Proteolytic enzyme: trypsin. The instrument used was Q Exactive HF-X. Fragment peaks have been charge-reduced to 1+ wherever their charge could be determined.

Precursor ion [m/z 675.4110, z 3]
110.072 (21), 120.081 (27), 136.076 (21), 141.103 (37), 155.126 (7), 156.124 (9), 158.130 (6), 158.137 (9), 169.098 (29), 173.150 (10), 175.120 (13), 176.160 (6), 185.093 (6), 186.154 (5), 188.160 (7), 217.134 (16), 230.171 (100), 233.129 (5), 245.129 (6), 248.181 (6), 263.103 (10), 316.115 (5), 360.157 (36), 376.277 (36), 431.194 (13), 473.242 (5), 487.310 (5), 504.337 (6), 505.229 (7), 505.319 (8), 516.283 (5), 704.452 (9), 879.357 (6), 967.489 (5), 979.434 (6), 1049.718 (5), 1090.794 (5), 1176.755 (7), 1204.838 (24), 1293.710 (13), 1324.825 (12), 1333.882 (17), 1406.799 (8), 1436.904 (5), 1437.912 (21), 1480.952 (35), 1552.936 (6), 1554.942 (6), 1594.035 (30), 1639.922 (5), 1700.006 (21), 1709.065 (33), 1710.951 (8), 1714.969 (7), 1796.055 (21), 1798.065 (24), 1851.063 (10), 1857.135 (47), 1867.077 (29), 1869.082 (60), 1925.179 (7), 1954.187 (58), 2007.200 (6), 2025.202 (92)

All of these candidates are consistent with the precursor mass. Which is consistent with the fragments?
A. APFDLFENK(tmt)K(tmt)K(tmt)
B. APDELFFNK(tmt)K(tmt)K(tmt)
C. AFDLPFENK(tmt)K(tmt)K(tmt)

Choice A, APFDLFENK(tmt)K(tmt)K(tmt).

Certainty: 99%
Labelled peaks: cleaved tag at 230.17, a_2 at 141.10, PFD internal at 360.16, y_1 at 376.28, y_6 at 1480.95, y_8 at 1709.07, y_7 at 1594.04, b_2 at 169.10, imm F at 120.08, y_4 at 1204.84, y_5 at 1333.88, b_4 at 431.19, DLFE internal at 505.23, PFDL internal at 473.24, y_3 at 1090.79